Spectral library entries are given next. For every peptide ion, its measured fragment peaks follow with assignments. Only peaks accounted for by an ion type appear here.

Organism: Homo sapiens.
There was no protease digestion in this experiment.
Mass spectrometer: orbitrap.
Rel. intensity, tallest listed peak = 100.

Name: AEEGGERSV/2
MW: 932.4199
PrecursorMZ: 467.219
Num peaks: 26
72.0819 5 imm(V)
84.0453 3 imm(E-H2O)
102.0555 21 imm(E)
118.0867 3 y1
169.0613 2 internal-EG-H2O
173.0927 75 a2
187.0717 3 internal-EG
201.0877 61 b2
205.1186 4 y2
231.0986 2 internal-EE-CO
241.0826 5 internal-EE-H2O
259.0938 3 internal-EE
274.1465 2 y5++
293.6515 2 y6-H2O++
302.6570 3 y6++
330.1299 2 b3
361.2207 9 y3
400.1956 1 internal-GGER
490.2648 6 y4
547.2850 16 y5
586.2981 1 y6-H2O
604.3065 72 y6
715.3391 15 y7-H2O
733.3484 100 y7
844.3782 5 y8-H2O
862.3898 3 y8
Probability: 99%

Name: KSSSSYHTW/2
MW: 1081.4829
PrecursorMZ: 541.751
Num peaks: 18
84.0818 100 imm(K-NH3)
101.1079 8 a1
110.0719 42 imm(H)
136.0762 29 imm(Y)
159.0916 10 imm(W)
198.1237 5 b2-H2O
205.0977 12 y1
306.1453 19 y2
425.1933 15 y3-H2O
443.2031 6 y3
588.2546 4 y4-H2O
640.2914 11 b6
777.3579 31 b7
849.3520 11 y7-H2O
867.3640 11 y7
878.4033 17 b8
936.3872 18 y8-H2O
954.3984 22 y8
Probability: 99%